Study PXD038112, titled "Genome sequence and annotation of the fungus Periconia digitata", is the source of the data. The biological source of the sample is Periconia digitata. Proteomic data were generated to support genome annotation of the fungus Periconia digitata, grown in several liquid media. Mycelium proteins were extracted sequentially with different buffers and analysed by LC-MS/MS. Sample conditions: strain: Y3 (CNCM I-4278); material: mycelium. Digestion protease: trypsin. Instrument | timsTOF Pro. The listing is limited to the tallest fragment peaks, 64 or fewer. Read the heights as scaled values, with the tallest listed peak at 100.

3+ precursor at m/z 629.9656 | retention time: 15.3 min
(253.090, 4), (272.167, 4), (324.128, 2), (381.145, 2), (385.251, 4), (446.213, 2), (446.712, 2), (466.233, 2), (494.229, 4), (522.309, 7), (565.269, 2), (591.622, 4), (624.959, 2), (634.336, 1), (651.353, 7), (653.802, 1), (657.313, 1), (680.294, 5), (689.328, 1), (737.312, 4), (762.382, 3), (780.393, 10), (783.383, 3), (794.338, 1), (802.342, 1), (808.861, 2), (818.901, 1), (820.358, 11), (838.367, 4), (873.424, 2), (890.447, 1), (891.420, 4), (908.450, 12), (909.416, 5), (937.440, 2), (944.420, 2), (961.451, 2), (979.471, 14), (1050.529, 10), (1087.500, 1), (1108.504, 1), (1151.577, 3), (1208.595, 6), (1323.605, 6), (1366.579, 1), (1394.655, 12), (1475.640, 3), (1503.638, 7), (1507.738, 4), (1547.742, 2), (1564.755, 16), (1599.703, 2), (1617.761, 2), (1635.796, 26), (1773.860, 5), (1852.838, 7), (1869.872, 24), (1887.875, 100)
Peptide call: DHAGLADGTAAQEEHLPR - very high
Calculated monoisotopic mass: 1886.8871 Da
Precursor mass error: -6.4 ppm
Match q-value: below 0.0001
Taxon: Periconia digitata
Measured neutral mass: 1886.875 Da
Residues the ladder does not order: P17-R18
Labelled peaks:
* 272.17 = y2 +PR
* 385.25 = y3 +L
* 522.31 = y4 +H
* 651.35 = y5 +E
* 780.39 = y6 +E
* 908.45 = y7 +Q
* 979.47 = y8 +A
* 1050.53 = y9 +A
* 1151.58 = y10 +T
* 1208.60 = y11 +G
* 1323.61 = y12 +D
* 1394.66 = y13 +A
* 1507.74 = y14 +L
* 1564.76 = y15 +G
* 1635.80 = y16 +A
* 591.62 = y17+++ +H
* 253.09 = b2 +DH
* 324.13 = b3 +A
* 381.15 = b4 +G
* 494.23 = b5 +L
* 565.27 = b6 +A
* 680.29 = b7 +D
* 737.31 = b8 +G
* 838.37 = b9 +T
* 1108.50 = b12 +AAQ
* 1366.58 = b14 +EE
* 1503.64 = b15 +H
* 808.86 = b16++ +L
* 634.34 = y5-NH3
* 762.38 = y6-H2O
* 890.45 = y7-H2O
* 891.42 = y7-NH3
* 446.21 = y7-NH3++
* 653.80 = y12-NH3++
* 689.33 = y13-NH3++
* 1547.74 = y15-NH3
* 1617.76 = y16-H2O
* 820.36 = b9-H2O
* 1599.70 = b16-NH3
* 1475.64 = a15
* 1887.88 = parent